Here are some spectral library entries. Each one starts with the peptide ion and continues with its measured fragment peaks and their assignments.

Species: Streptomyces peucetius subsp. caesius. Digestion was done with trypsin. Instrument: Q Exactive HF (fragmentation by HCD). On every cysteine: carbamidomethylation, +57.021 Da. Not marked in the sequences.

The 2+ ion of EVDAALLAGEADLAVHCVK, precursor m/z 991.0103
175.1194;253
183.1133;130
187.0713;220 <int. DA>
201.1243;133 <a2+>
211.1080;169 <b2-H2O+>
256.1668;136 <int. AAL>
258.1082;399 <int. DAA>
298.0974;191 <int. HC>
300.1554;126 <int. ADL>
326.1345;320 <b3-H2O+>
329.1933;170
344.1468;143 <b3+>
371.1936;434 <int. DAAL>
387.1516;188
397.1688;428 <b4-H2O+>
406.2123;240 <y3+>
415.1838;270 <b4+>
468.2091;409 <b5-H2O+>
484.2744;155
486.2197;432 <b5+>
500.2328;236
543.2715;795 <y4+>
554.2838;154
581.2897;187 <b6-H2O+>
599.3045;418 <b6+>
642.3389;265 <y5+>
713.3771;193 <y6+>
826.4661;250 <y7+>
906.9386;130
920.4489;980
941.4917;183 <y8+>
1012.5294;295 <y9+>
1123.5248;173
1141.5621;160 <y10+>
1180.5887;125 <y11-H2O+>
1198.5892;1000 <y11+>
1269.6307;949 <y12+>
1382.7124;580 <y13+>
1495.8036;320 <y14+>
1566.8348;134 <y15+>
Reliability: 99%

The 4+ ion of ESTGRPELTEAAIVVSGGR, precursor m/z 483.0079
136.0759;434
143.1180;332
158.0925;199 <y1-NH3+>
171.1493;156
175.1189;285 <y1+>
182.1293;138
183.1126;152
185.1649;71
200.1395;183
224.6919;109
231.0982;83 <int. TE>
265.1190;182
272.1340;83 <y3-NH3+>
289.1617;251 <y3+>
302.1335;78 <int. TEA>
326.1708;91
359.1678;153 <y4-NH3+>
376.1940;1000 <y4+>
413.2560;130
468.2380;86
475.2626;951 <y5+>
494.7884;441
513.2413;72 <b5-H2O+>
532.7525;100
559.3112;196
568.2734;74
574.3318;424 <y6+>
586.2824;118 <b11++>
640.8415;415
687.4180;79 <y7+>
738.3662;161
739.3374;189 <b7-H2O+>
852.4201;134 <b8-H2O+>
971.4866;84 <b9+>
1082.5126;129 <b10-H2O+>
1100.5168;81 <b10+>
1214.5914;83
1224.5758;109 <b12-H2O+>
1242.6047;229 <b12+>
1243.5928;137
Reliability: 99%

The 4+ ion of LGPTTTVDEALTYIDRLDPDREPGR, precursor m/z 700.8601
199.1080;55 <int. PT>
238.1191;62 <int. GPT-H2O>
256.1304;40 <int. GPT>
282.1460;40
301.5054;42
307.6725;151 <y5++>
321.1571;31
329.1936;131 <y3+>
360.1611;34
385.2184;44 <int. IDR>
405.1998;46 <y7-NH3++>
413.7124;1000 <y7++>
458.2365;38 <y4+>
498.2293;28 <int. PDRE>
597.3043;34 <y5-NH3+>
605.8165;54 <y10++>
614.3369;35 <y5+>
625.5657;37
629.9917;28
670.3223;37
672.6776;59 <y17+++>
711.0215;58 <y18+++>
744.0439;91 <y19+++>
777.7259;103 <y20+++>
799.7377;31
811.4075;145 <y21+++>
826.4150;82 <y7+>
845.0883;53 <y22+++>
848.4204;32
877.4375;48 <y23+++>
941.4323;49
1057.5143;34 <y18-NH3++>
1066.0227;29 <y18++>
1066.5283;44 <y18++ M+1>
1190.5981;36
1305.6237;71
1404.7014;47
1505.7468;65
1606.8184;64
1607.7860;44
Reliability: 99%

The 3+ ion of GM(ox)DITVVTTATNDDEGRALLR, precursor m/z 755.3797
173.1282;134 <int. TV-CO>
175.1190;466 <y1+>
188.0373;232
201.1236;303 <int. TV>
205.0645;508 <b2+>
224.6523;176
256.0926;224 <b3-CH4SO+>
270.1816;138
272.1705;238
304.1646;174
320.0918;977 <b3+>
375.2011;181
405.1797;242
407.7476;179 <y7++>
465.2618;334 <y8++>
522.7747;150 <y9++>
523.2905;186
697.4377;391
698.4362;495
700.3553;238
716.3618;150 <y13++>
716.8582;198 <y13++ M+1>
766.8829;292 <y14++>
799.4279;313
814.4842;168 <y7+>
816.4230;620 <y15++>
826.4686;180
827.4722;243
865.9592;362 <y16++>
866.4582;606 <y16++ M+1>
912.4987;152 <y8-NH3+>
916.4829;1000 <y17++>
962.4473;160
963.5345;272
964.5477;359
965.5324;164
973.5129;228
1030.5377;340 <y19++>
1035.5802;394
1109.5292;148
Reliability: 99%

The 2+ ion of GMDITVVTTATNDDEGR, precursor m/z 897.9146
161.0748;134 <a2+>
173.1296;75 <int. TV-CO>
175.1198;95 <y1+>
189.0693;146 <b2+>
201.1232;201 <int. TV>
221.1296;67
223.1080;133
224.6205;166
232.1400;173 <y2+>
247.0734;78 <int. MD>
301.5214;70
304.0962;472 <b3+>
312.1569;76
361.1822;324 <y3+>
387.1336;110
389.1869;126
403.1645;195
405.1450;141
469.1783;143
476.2104;215 <y4+>
486.1996;90
500.2160;88 <b5-H2O+>
504.2110;65
518.2283;78 <b5+>
544.3079;68
554.2639;76
599.2907;100 <b6-H2O+>
617.2988;104 <b6+>
705.2792;73 <y6+>
806.3287;206 <y7+>
877.3683;333 <y8+>
978.4118;498 <y9+>
1061.4534;63 <y10-H2O+>
1062.4312;80 <y10-NH3+>
1079.2130;71
1079.4595;813 <y10+>
1160.5099;86 <y11-H2O+>
1178.5293;1000 <y11+>
1277.5990;343 <y12+>
1378.6437;303 <y13+>
Reliability: 99%